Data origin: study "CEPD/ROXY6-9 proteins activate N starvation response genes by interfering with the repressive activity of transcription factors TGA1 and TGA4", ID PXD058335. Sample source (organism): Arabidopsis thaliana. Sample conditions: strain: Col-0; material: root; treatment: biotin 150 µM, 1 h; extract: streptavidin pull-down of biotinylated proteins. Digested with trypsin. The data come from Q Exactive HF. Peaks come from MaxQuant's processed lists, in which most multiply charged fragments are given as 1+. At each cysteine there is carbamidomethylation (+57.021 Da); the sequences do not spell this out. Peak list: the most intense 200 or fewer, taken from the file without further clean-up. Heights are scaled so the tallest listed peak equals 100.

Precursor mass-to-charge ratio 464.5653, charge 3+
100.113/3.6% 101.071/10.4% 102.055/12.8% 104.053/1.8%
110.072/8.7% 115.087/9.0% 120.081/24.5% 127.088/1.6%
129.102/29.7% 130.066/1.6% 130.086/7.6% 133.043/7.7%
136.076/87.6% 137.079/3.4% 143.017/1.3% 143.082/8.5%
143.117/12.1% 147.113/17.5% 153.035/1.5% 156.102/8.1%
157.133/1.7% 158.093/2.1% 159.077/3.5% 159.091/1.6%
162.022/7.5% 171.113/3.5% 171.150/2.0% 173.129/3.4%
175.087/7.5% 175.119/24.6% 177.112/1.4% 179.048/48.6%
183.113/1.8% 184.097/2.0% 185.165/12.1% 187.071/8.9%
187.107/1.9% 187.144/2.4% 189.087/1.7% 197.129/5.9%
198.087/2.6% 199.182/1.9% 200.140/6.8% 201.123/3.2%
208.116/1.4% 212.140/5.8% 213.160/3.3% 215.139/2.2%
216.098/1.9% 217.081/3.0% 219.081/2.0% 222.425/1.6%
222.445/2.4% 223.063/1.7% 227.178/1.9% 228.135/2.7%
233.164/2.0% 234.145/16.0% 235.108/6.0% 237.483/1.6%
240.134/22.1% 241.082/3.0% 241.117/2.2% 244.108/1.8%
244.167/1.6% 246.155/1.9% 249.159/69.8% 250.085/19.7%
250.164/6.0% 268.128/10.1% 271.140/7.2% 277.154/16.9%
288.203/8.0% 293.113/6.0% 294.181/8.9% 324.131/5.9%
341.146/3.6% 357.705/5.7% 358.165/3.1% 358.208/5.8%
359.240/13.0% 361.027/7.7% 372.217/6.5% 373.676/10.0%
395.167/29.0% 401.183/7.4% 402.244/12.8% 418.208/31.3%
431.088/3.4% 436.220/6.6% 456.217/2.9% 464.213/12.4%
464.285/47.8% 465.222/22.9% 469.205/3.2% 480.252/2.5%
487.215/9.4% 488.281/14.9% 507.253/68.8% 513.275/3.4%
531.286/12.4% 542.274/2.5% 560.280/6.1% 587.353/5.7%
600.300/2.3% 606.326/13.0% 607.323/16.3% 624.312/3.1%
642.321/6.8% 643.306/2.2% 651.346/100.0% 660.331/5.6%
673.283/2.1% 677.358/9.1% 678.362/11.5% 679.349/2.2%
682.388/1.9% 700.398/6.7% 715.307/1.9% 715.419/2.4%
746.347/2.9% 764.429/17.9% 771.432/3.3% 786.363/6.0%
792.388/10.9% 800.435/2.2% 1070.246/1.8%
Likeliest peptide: AAQSEIDAVAW(ox)SK
Est. probability: 90%
Chemical formula: C60H94N16O22
Calculated mass: 1390.6729 Da
Error: +0.9 ppm
Backbone bonds with an ion: 10 of 12
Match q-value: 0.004
Neutral mass: 1390.674 Da
Ions assigned: 147.113: y1+, 234.145: y2+, 436.220: y3+, 507.253: y4+, 606.326: y5+, 677.358: y6+, 792.388: y7+, 143.082: b2+, 271.140: b3+, 487.215: b5+, 600.300: b6+, 786.363: b8+, 129.102: y1-H2O+, 130.086: y1-NH3+, 418.208: y3-H2O+, 660.331: y6-NH3+, 341.146: b4-NH3+, 469.205: b5-H2O+, 115.087: a2+, 101.071: imm(Q), 102.055: imm(E), 159.091: imm(W)